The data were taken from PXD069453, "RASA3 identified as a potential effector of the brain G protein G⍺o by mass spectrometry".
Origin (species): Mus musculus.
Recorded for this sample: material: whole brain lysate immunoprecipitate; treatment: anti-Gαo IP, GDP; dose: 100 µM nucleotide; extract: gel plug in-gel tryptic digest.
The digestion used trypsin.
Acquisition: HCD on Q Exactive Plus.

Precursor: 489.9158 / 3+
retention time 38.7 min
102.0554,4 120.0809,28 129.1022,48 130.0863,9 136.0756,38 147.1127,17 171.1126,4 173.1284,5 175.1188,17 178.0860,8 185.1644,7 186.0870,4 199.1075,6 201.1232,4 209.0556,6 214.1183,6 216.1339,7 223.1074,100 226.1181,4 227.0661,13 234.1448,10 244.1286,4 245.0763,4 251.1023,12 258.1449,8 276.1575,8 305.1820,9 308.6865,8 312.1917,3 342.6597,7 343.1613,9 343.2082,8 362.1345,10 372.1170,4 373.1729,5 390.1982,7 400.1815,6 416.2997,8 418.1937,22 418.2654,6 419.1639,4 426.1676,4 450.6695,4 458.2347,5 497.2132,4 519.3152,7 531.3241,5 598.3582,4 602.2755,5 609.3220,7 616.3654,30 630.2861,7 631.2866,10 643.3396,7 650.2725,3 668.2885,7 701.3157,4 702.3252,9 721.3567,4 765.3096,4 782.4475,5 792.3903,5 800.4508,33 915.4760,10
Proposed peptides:
1) SYSSKDPSPTLASK	0.99
Modified residues: none
Formula: C63H102N16O24
Monoisotopic mass: 1466.7253 Da
Precursor mass error: +0.2 ppm
Matched intensity: 61%
Backbone bonds with an ion: 9 of 13
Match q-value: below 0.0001
Protein: Signal-induced proliferation-associated 1-like protein 1 (Sipa1l1, Q8C0T5)
Position in protein: 1705-1718
Precursor neutral mass: 1466.726 Da
Order taken from the database: S1-Y2, S3-K5, P7-S8
Peak annotations:
129.10	y1-18
130.09	y1-17
136.08	Y immonium
147.11	y1
171.11	internal-PT-28
199.11	internal-PT
201.12	y4-17^2+
216.13	y2-18
223.11	a2
234.14	y2
244.13	internal-KD
251.10	b2
305.18	y3
308.69	y6^2+
312.19	internal-PTL
418.19	internal-SSKD
418.27	y4
519.32	y5
598.36	y6-18
609.32	y12^2+
616.37	y6
650.27	b6-18
668.29	b6
782.45	y8-18
800.45	y8
915.48	y9